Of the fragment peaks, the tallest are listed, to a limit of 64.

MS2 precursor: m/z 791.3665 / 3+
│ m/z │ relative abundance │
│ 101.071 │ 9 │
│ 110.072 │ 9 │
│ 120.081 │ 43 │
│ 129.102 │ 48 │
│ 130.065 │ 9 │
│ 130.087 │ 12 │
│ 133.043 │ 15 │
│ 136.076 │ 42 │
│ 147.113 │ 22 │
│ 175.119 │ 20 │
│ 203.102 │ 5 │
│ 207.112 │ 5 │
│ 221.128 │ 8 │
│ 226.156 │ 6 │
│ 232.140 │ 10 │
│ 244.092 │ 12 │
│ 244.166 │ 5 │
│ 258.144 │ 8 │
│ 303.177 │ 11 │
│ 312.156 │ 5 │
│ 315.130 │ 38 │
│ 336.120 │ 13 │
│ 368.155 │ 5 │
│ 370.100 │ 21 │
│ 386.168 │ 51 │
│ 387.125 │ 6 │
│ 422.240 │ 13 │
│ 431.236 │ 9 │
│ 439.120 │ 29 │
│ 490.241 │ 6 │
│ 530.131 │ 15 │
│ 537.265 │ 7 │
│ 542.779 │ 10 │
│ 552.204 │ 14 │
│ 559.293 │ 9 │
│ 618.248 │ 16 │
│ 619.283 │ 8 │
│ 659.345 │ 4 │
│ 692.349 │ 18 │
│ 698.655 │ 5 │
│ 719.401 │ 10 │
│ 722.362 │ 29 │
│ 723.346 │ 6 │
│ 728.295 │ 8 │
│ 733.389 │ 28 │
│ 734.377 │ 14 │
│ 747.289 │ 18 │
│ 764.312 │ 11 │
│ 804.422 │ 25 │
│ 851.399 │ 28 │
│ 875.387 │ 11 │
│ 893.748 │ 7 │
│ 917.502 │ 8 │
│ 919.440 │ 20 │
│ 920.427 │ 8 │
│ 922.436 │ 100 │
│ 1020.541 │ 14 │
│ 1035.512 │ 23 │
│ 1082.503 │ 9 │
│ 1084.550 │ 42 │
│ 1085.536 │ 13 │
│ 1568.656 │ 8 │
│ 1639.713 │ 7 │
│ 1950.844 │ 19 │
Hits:
  SRGDSDEKYDQC[Propionamide]IAPVDFQK	35%
Observed mass: 2371.078 Da
Peak assignments: {"Q immonium": 101.071, "F immonium": 120.081, "y1-H2O": 129.102, "y1-NH3": 130.087, "Y immonium": 136.076, "y1": 147.113, "y2-NH3": 258.144, "int(PVD)": 312.156, "y3": 422.240, "y4": 537.265, "b6": 618.248, "b12(2+)": 728.295, "y6": 733.389, "b7": 747.289, "y7": 804.422, "b8": 875.387, "y8": 917.502, "b13": 1568.656, "b14": 1639.713, "b17": 1950.844}

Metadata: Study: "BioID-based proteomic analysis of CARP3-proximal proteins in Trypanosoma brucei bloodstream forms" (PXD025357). Species: Trypanosoma brucei. Sample conditions: material: cells; time: bloodstream form. The digesting enzyme was trypsin. The instrument was Q Exactive. Charge deconvolution was applied to those fragments whose charge was readable.